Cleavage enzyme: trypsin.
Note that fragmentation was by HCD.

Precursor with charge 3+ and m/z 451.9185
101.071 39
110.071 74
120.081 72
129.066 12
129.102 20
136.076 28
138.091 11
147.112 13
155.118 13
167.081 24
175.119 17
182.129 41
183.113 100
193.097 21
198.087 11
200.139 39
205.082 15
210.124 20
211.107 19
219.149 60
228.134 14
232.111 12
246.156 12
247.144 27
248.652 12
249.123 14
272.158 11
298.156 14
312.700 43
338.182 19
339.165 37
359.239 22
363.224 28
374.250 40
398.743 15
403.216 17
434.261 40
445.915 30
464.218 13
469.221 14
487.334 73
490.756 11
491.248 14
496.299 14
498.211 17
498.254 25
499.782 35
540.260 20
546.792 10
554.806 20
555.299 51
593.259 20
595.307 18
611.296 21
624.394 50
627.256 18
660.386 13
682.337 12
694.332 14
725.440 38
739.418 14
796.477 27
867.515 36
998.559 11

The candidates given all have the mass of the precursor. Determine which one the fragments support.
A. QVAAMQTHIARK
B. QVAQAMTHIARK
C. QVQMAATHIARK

(C)
Matched b and y ions stand at 9 for A, 9 for B and 15 for C.

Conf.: 0.99
Peak labels:
- 147.112: y1
- 374.250: y3
- 487.334: y4
- 624.394: y5
- 312.700: y5^2
- 725.440: y6
- 363.224: y6^2
- 796.477: y7
- 398.743: y7^2
- 867.515: y8
- 434.261: y8^2
- 998.559: y9
- 499.782: y9^2
- 228.134: b2
- 490.756: b9^2
- 129.102: y1-H2O
- 554.806: y10-H2O^2
- 555.299: y10-NH3^2
- 210.124: b2-H2O
- 211.107: b2-NH3
- 338.182: b3-H2O
- 339.165: b3-NH3
- 469.221: b4-H2O
- 540.260: b5-H2O
- 611.296: b6-H2O
- 101.071: a1
- 200.139: a2
- 445.915: prec-H2O^3
- 110.071: imm H